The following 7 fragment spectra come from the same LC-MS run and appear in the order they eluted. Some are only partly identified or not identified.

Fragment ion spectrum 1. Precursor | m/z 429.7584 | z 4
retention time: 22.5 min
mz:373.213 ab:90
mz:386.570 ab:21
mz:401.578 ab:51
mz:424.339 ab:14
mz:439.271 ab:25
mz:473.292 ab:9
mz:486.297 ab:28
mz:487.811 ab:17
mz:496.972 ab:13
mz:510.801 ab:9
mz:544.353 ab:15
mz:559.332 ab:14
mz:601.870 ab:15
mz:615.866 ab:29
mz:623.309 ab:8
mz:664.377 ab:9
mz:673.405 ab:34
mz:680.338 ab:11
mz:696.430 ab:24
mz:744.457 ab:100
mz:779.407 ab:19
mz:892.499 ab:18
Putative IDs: {"DLK[Carbamidomethyl]EHVIKPIIPEK": "long shot", "DLKEH[Carbamidomethyl]VIKPIIPEK": "long shot", "DLKE[Carbamidomethyl]HVIKPIIPEK": "long shot", "[Carbamidomethyl]-DLKEHVIKPIIPEK": "long shot"}
Localization is not certain.
Measured neutral mass: 1715.004 Da
Peaks accounted for (first sequence):
m/z 373.213: y3
m/z 486.297: y4
m/z 696.430: y6
m/z 744.457: y12++
m/z 680.338: b5
m/z 779.407: b6
m/z 892.499: b7
m/z 510.801: b8++
m/z 559.332: b9++
m/z 615.866: b10++

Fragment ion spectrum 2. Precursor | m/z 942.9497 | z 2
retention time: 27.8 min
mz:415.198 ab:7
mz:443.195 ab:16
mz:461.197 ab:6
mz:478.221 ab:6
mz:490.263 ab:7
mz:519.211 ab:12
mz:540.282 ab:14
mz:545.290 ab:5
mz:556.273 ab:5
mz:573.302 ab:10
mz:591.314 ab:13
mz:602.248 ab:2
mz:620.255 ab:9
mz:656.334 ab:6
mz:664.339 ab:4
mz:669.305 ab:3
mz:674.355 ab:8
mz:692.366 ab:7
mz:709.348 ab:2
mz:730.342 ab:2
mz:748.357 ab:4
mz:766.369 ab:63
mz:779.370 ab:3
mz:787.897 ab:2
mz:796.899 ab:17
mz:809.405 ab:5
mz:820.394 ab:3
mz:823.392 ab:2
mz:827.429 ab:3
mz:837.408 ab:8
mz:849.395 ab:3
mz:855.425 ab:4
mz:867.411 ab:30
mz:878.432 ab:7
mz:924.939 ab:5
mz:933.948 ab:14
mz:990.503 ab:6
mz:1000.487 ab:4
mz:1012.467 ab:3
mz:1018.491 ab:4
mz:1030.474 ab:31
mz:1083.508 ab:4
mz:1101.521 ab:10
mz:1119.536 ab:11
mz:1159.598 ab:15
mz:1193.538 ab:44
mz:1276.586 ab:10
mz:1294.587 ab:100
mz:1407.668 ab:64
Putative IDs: none found
Measured neutral mass: 1883.885 Da

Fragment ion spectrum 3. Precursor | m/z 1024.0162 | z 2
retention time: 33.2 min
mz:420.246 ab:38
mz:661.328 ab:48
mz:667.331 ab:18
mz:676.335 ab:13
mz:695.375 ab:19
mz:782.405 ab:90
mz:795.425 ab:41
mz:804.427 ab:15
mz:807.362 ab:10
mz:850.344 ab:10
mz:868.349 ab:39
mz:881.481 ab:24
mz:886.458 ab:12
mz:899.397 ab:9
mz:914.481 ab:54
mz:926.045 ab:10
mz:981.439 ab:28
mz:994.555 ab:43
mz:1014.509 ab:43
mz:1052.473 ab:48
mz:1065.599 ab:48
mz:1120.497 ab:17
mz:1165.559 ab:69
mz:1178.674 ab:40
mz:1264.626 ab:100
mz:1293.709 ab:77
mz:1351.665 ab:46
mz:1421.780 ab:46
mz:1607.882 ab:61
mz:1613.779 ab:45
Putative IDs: {"SMGYGEKDLALVSFQSVSK with an M+1 precursor": "near certain"}
Mods: none; Measured neutral mass: 2046.018 Da (M+1 peak)
Peaks accounted for:
m/z 420.246: y4
m/z 695.375: y6
m/z 782.405: y7
m/z 881.481: y8
m/z 994.555: y9
m/z 1065.599: y10
m/z 1178.674: y11
m/z 1293.709: y12
m/z 1607.882: y15
m/z 914.481: y17++
m/z 868.349: b8
m/z 981.439: b9
m/z 1052.473: b10
m/z 1165.559: b11
m/z 1264.626: b12
m/z 1351.665: b13
m/z 676.335: b13++
m/z 795.425: y15-H2O++
m/z 850.344: b8-H2O
m/z 667.331: b13-H2O++
m/z 1014.509: parent-H2O++

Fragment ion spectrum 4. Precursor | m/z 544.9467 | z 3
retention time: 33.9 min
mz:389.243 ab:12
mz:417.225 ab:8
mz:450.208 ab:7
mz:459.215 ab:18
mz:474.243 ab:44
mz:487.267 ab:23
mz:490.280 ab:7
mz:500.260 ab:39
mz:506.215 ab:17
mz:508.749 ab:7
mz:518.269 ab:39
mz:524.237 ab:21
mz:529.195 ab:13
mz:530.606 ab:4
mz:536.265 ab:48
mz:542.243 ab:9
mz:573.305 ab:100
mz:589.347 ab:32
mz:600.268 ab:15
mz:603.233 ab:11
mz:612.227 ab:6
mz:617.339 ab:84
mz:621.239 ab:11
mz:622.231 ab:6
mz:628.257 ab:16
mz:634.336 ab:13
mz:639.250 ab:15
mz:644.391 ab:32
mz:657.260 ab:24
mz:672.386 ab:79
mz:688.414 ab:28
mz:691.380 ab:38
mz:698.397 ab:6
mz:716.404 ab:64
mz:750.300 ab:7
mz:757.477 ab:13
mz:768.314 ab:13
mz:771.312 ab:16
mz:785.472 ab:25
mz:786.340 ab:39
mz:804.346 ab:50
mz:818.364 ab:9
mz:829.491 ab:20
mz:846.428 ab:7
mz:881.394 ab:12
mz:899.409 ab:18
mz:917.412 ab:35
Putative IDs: {"RPYTVVLFDEIEK with an aluminium ion in place of three protons (+23.958 Da); the site is not settled": "very likely"}
Taxon: Arabidopsis thaliana; Measured neutral mass: 1631.818 Da
Peaks accounted for:
m/z 389.243: y3
m/z 542.243: y4
m/z 657.260: y5
m/z 804.346: y6
m/z 917.412: y7
m/z 459.215: y7++
m/z 508.749: y8++
m/z 417.225: b3
m/z 518.269: b4
m/z 617.339: b5
m/z 716.404: b6
m/z 829.491: b7
m/z 524.237: y4-H2O
m/z 639.250: y5-H2O
m/z 786.340: y6-H2O
m/z 899.409: y7-H2O
m/z 450.208: y7-H2O++
m/z 500.260: b4-H2O
m/z 698.397: b6-H2O
m/z 490.280: a4
m/z 589.347: a5
m/z 688.414: a6

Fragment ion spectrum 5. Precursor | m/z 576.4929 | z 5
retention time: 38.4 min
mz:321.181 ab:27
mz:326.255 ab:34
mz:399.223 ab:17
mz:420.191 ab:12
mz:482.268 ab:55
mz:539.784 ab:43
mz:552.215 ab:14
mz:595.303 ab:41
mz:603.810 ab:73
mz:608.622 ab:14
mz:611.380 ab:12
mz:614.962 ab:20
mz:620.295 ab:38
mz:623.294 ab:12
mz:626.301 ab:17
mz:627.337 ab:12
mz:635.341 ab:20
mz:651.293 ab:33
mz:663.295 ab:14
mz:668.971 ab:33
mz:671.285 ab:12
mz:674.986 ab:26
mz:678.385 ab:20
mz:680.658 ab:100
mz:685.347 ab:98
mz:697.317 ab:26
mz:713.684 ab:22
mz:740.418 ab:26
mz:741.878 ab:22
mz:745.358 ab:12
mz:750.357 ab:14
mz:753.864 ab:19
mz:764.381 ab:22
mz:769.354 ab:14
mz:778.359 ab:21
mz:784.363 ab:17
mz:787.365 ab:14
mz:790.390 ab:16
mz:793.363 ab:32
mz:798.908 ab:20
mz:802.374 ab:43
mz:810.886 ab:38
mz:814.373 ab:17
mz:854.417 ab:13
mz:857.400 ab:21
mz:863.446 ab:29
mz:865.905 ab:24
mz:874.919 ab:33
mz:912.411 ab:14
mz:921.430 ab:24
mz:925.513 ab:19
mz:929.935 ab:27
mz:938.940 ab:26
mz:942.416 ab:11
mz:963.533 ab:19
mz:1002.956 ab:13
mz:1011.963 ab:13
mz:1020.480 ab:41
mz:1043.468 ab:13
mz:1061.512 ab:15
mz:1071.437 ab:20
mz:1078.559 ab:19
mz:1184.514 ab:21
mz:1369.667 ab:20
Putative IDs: no peptide assigned
Measured neutral mass: 2877.428 Da

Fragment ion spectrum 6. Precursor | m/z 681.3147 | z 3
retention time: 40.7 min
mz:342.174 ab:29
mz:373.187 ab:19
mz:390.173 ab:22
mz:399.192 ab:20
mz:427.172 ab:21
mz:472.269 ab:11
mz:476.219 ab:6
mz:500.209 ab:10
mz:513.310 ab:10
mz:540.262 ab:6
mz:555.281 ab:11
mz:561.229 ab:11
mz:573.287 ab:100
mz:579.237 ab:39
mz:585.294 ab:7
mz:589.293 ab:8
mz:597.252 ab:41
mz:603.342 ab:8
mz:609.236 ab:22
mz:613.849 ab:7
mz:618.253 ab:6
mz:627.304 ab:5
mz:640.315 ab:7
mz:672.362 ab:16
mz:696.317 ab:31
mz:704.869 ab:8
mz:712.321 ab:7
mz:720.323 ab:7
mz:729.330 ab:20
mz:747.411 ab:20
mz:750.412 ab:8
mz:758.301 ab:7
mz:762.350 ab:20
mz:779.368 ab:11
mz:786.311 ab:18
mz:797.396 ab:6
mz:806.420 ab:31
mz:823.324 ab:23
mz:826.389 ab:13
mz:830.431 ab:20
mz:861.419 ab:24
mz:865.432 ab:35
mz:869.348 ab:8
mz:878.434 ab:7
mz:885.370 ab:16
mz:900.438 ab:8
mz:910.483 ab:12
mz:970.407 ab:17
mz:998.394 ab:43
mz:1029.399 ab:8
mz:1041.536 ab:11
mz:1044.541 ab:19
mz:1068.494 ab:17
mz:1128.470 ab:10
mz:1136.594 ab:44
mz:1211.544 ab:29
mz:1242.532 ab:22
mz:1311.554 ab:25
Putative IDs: {"NNLGWPYEPFQVPDDVK with an aluminium ion in place of three protons (+23.958 Da); the site is not settled": "toss-up"}
Measured neutral mass: 2040.922 Da
Peaks accounted for:
m/z 573.287: y5
m/z 672.362: y6
m/z 1044.541: y9
m/z 729.330: y12++
m/z 342.174: b3
m/z 399.192: b4
m/z 998.394: b8
m/z 1242.532: b10
m/z 555.281: y5-H2O
m/z 720.323: y12-H2O++
m/z 373.187: PFQ internal

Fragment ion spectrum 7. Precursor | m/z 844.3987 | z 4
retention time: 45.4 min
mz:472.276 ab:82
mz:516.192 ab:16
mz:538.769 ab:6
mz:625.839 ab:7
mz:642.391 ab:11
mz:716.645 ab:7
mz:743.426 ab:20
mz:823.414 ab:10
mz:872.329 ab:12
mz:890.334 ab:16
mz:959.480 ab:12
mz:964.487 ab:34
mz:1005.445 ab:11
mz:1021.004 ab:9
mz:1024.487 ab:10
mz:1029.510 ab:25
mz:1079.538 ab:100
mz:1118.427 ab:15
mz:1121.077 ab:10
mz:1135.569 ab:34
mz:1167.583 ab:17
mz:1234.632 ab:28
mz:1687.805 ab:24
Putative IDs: {"AESETGEEGPMVTESDIQHIVSSW[Dioxidation]TGIPVEK": "toss-up"}
Measured neutral mass: 3373.566 Da
Peaks accounted for:
m/z 472.276: y4
m/z 642.391: y6
m/z 743.426: y7
m/z 1135.569: y10
m/z 1234.632: y11
m/z 964.487: y17++
m/z 1079.538: y19++
m/z 890.334: b9
m/z 1118.427: b11
m/z 872.329: b9-H2O

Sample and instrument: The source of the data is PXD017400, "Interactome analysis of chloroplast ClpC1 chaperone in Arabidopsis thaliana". Sample species: Arabidopsis thaliana. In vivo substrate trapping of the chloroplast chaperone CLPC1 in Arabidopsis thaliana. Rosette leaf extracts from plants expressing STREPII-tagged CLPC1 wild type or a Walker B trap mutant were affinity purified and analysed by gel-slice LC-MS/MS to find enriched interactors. The digesting enzyme was trypsin. The mass spectrometer used for acquisition was Q Exactive.